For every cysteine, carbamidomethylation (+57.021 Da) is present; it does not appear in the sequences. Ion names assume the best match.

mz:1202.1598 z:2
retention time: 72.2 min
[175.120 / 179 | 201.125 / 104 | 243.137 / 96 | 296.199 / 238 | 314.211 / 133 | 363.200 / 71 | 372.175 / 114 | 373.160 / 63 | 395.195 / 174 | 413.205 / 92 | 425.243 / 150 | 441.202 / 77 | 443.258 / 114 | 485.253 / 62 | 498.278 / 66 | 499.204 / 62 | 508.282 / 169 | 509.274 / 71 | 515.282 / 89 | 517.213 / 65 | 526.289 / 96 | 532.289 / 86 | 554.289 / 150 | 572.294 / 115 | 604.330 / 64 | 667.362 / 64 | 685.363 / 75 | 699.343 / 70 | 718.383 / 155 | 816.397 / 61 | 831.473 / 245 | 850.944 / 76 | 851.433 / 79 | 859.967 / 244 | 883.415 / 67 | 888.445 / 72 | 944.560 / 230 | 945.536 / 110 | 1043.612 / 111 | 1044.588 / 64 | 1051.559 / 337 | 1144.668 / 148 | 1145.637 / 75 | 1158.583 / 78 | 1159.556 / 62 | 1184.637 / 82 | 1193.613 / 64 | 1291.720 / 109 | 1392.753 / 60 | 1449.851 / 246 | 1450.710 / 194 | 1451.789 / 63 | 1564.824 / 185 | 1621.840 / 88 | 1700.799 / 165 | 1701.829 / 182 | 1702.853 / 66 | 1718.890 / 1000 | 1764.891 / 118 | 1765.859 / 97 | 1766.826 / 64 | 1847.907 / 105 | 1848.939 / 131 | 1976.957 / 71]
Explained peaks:
- 175.120: y1 +R
- 363.200: y3 +TS
- 604.330: y5 +QL
- 718.383: y6 +N
- 831.473: y7 +L
- 944.560: y8 +I
- 1043.612: y9 +V
- 1144.668: y10 +T
- 1291.720: y11 +F
- 1564.824: y14 +N(deam)GT
- 1621.840: y15 +G
- 1718.890: y16 +P
- 859.967: y16++
- 1976.957: y18 +EE
- 201.125: b2 +LS
- 314.211: b3 +L
- 685.363: b6 +LEE
- 850.944: y16-H2O++
- 851.433: y16-NH3++
- 296.199: b3-H2O
- 667.362: b6-H2O
- 1193.613: parent-NH3++
- 372.175: internal-LEE
Candidates: {"LSLLEEPGN(deam)GTFTVILNQLTSR": "85%"}
Modified residues: deamidation on N9 | Chemical formula: C106H175N27O36 | Mass error: +14.9 ppm | Intensity explained: 47% | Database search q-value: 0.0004 | Protein match: Polymeric immunoglobulin receptor (PIGR, P01833) | Residues: 413-434 | Protein's organism: Homo sapiens | Observed mass: 2402.305 Da | Residues the ladder does not order: L1-S2, N9-T11, Q18-L19, T20-S21

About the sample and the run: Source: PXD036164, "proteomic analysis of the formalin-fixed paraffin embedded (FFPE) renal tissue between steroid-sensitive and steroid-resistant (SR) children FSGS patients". This sample is of Homo sapiens origin. Sample details: material: kidney biopsy, formalin-fixed paraffin-embedded; clinical group: focal segmental glomerulosclerosis (children). The peptides come from proteins digested with trypsin. Acquisition: HCD on Q Exactive HF.